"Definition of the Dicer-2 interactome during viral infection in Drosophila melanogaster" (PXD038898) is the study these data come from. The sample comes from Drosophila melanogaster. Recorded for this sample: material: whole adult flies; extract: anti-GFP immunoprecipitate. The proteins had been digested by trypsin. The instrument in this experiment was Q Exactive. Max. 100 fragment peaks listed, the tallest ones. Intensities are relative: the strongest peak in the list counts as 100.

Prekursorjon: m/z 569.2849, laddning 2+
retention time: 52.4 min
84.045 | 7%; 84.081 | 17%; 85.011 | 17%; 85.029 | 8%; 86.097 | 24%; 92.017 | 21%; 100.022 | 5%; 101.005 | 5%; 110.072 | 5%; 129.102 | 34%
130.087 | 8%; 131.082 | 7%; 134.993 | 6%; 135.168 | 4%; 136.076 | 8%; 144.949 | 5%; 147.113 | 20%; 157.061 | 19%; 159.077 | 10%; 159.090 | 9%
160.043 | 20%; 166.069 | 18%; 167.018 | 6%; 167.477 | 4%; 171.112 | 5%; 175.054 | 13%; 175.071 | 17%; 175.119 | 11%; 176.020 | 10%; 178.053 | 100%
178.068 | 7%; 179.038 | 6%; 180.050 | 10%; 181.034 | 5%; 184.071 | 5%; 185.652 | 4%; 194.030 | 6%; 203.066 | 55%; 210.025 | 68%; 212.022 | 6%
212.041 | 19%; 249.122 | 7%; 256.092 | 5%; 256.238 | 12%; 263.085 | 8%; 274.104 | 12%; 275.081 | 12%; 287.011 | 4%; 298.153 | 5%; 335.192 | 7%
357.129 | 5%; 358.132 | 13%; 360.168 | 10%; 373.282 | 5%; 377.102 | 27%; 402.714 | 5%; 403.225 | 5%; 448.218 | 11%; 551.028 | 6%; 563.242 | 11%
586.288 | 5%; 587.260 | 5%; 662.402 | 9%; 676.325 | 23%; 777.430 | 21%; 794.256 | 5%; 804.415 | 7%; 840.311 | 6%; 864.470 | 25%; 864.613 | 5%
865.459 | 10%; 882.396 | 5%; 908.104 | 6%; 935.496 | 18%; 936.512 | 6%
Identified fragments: 147.113 -> y1; 373.282 -> y3; 662.402 -> y6; 777.430 -> y7; 864.470 -> y8; 935.496 -> y9; 203.066 -> b2; 274.104 -> b3; 129.102 -> y1-18; 130.087 -> y1-17; 256.092 -> b3-18; 175.071 -> a2; 84.081 -> imm(K-17); 86.097 -> imm(L/I)
Putative peptide: SDASDTSTLIK - secure
PTMs: none | Mass error: -0.7 ppm | Share of listed intensity explained: 28% | From protein: Bent, isoform F (bt, D1YSG0) | Species: Drosophila melanogaster | Precursor neutral mass: 1136.555 Da | Order not shown by the fragments: S1-D2, T6-T8